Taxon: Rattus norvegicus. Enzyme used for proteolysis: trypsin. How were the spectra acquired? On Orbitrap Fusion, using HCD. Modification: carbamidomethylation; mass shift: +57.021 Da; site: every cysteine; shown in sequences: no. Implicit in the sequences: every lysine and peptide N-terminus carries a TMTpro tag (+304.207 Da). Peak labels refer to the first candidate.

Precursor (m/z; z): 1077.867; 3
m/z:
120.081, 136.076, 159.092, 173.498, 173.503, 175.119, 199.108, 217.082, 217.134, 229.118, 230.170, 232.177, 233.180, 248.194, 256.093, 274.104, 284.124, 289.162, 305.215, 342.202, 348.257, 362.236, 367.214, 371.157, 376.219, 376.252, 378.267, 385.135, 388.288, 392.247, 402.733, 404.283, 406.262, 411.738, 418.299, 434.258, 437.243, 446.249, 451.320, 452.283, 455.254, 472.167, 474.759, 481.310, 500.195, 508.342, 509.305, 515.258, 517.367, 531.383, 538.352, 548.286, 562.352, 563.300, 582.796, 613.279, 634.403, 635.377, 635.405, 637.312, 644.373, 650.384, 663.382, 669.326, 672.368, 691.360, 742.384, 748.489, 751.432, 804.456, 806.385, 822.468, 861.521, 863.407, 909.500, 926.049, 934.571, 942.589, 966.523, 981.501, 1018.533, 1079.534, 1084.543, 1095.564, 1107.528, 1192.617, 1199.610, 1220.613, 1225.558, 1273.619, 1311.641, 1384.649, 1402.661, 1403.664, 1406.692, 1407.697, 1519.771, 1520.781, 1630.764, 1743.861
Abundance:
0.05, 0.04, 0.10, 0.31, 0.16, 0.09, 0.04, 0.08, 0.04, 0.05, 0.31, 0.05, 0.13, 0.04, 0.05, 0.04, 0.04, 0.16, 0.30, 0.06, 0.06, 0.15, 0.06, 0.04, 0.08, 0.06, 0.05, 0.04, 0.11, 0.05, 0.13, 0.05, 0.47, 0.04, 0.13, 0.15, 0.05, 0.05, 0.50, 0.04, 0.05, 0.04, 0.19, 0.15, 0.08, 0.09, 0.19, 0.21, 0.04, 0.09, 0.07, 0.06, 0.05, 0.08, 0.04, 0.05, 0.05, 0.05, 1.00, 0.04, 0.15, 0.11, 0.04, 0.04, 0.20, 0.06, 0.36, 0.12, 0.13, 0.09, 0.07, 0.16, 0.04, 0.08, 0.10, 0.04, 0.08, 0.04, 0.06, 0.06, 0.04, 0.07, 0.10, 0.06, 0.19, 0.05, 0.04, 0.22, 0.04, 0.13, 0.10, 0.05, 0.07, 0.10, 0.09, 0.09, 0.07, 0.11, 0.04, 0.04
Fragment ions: 175.119 -> y1 +R, 289.162 -> y2 +N, 515.258 -> y4 +PE, 742.384 -> y7 +GGL, 1018.533 -> y9 +YL, 406.262 -> b1 +T, 650.384 -> b3 +PF, 751.432 -> b4 +T, 822.468 -> b5 +A, 909.500 -> b6 +S, 966.523 -> b7 +G, 1095.564 -> b8 +E, 1311.641 -> b10 +SE, 1273.619 -> y12-CH4SO, 1402.661 -> y13-CH4SO, 1630.764 -> y15-CH4SO, 1743.861 -> y16-CH4SO, 804.456 -> b5-H2O, 378.267 -> a1, 256.093 -> internal SGE-H2O, 274.104 -> internal SGE, 342.202 -> internal ILD, 120.081 -> imm F, 136.076 -> imm Y, 305.215 -> whole tag, 1403.664 -> y13-CH4SO M+1
Candidate: TPFTASGESEILDLEGDM[Oxidation]YLGGLPENR (probable)
Modifications: oxidation on M18
Molecular formula: C134[13C]7H220N32[15N]2O50S
Calculated mass: 3230.5614 Da
Matched intensity: 29%
Cleavages seen: 13 of 26
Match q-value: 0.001
Stretches of unproven order: P2-F3, S9-E10, I11-M18, Y19-L20, G21-L23, P24-E25